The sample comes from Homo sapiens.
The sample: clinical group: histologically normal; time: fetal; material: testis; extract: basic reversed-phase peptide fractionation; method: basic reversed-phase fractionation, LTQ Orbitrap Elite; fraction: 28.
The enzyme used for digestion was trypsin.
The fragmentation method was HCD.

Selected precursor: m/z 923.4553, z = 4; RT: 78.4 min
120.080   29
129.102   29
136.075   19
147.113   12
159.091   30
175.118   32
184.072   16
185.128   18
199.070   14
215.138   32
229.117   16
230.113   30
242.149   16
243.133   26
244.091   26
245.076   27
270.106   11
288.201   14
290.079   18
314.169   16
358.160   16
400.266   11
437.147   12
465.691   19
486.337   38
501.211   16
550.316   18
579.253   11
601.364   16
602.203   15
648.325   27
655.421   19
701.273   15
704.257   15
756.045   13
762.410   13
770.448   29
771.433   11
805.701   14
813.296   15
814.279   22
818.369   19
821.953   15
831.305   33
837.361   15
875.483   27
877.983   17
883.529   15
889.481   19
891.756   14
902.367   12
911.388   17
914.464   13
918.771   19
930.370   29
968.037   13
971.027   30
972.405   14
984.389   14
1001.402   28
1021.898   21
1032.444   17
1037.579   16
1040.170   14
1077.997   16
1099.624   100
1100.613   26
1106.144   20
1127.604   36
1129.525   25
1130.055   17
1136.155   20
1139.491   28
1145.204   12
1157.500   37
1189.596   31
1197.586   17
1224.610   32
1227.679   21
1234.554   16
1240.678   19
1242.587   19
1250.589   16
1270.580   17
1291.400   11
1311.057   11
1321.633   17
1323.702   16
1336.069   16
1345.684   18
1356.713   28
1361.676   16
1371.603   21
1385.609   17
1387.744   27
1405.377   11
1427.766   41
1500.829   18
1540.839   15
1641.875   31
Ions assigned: y1 +R = 175.118; y4 +VLV = 486.337; y5 +D = 601.364; y7 +C[Carbamidomethyl]K = 889.481; y9 +PI = 1099.624; y9²⁺ = 550.316; y10 +Q = 1227.679; y11 +E = 1356.713; y12 +A = 1427.766; y13 +L = 1540.839; y14 +T = 1641.875; y15²⁺ +L = 877.983; y16²⁺ +W = 971.027; y20²⁺ = 1224.610; y22²⁺ +LE = 1345.684; b2 +TQ = 230.113; b7 = 831.305; b8 +V = 930.370; b9 +A = 1001.402; y13-NH3²⁺ = 762.410; b7-H2O = 813.296; b7-NH3 = 814.279; b9-NH3 = 984.389; int ALE = 314.169; int C[Carbamidomethyl]EF = 437.147; immonium F = 120.080; immonium W = 159.091
Call: TQDQDENVALEAC[Carbamidomethyl]EFWLTLAEQPIC[Carbamidomethyl]KDVLVR 99%
Modified residues: carbamidomethylation on C13 and carbamidomethylation on C25
Molecular formula: C160H252N42O54S2
Calculated mass: 3689.7705 Da
Mass error: +5.8 ppm
Bond coverage: 17 of 30
Source protein: Transportin-1 (TNPO1, Q92973)
Species: Homo sapiens
Measured neutral mass: 3689.792 Da
Residues the ladder does not order: T1-Q2, D3-N7, L10-E11, A12-F15, P23-I24, C25-K26, V28-V30